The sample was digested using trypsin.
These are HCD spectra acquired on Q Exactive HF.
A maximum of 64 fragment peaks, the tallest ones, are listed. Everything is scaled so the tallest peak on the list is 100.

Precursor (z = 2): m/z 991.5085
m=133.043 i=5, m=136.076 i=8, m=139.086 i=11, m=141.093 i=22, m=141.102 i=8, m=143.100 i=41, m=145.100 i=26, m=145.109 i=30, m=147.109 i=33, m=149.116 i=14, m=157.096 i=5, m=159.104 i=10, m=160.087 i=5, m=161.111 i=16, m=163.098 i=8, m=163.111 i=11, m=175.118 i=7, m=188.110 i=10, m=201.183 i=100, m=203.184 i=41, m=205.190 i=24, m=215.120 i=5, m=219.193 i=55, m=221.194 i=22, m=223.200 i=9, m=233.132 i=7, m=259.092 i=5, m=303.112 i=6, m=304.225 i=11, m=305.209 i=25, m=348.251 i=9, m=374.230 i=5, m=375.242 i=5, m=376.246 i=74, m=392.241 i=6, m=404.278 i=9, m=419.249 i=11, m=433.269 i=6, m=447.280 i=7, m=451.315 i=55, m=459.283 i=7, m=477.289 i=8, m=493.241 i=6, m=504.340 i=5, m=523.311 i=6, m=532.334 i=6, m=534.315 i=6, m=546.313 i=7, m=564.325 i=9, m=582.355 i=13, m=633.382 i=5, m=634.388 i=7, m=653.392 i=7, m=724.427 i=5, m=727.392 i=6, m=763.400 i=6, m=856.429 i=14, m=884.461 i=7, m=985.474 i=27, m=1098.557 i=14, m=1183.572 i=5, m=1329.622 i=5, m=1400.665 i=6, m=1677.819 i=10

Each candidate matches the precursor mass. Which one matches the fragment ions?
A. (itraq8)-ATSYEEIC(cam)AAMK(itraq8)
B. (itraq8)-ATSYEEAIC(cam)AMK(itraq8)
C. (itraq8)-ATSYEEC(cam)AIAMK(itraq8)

The answer is (itraq8)-ATSYEEIC(cam)AAMK(itraq8), option A. Totals of matched b and y ions: 14 for A, 11 for B and 11 for C.

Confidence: confident, 99%
Annotation:
376.246,b1
451.315,y1
985.474,b6
305.209,intact tag
856.429,b5
1098.557,b7
582.355,y2
564.325,b3
348.251,a1
477.289,b2
136.076,Imm-Y
884.461,y5
546.313,b3-H2O
459.283,b2-H2O
653.392,y3
1400.665,b10
727.392,b4
303.112,internal C(cam)AA
724.427,y4
1329.622,b9
133.043,Imm-C(cam)